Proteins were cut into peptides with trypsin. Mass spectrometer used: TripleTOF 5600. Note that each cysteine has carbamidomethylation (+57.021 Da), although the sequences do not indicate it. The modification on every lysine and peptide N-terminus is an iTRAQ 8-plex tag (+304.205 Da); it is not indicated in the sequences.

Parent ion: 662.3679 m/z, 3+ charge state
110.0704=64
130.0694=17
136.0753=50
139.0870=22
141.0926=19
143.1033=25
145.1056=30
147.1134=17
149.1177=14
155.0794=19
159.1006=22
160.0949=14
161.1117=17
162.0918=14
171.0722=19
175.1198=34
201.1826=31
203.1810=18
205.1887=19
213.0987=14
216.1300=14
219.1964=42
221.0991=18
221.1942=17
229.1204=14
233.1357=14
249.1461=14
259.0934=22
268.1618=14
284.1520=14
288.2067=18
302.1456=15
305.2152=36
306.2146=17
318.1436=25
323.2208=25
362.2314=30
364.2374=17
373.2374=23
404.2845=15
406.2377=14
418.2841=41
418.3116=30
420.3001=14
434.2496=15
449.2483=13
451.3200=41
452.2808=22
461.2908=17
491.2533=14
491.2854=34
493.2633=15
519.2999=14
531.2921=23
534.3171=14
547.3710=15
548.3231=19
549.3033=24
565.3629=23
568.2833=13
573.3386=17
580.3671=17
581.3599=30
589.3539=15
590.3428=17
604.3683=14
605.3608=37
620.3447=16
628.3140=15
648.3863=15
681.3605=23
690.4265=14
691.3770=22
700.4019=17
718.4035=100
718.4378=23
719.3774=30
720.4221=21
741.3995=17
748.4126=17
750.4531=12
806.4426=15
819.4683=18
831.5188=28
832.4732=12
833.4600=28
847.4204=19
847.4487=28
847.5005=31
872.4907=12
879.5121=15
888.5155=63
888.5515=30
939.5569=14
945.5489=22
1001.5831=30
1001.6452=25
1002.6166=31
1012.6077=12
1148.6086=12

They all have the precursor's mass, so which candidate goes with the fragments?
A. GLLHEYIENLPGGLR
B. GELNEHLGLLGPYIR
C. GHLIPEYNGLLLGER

It is B, GELNEHLGLLGPYIR. Matched b and y ion counts: 3 for A, 13 for B and 2 for C.

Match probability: 99%
Peak identities:
110.0704	imm. H
136.0753	imm. Y
175.1198	y(1)
288.2067	y(2)
305.2152	intact tag
362.2314	b(1)
434.2496	y(3)-NH3
491.2854	b(2)
531.2921	y(4)-NH3
548.3231	y(4)
549.3033	b(7)^2
604.3683	b(3)
691.3770	y(12)^2
700.4019	b(4)-H2O
718.4035	b(4)
718.4378	y(6)
831.5188	y(7)
847.4487	b(5)
888.5155	y(8)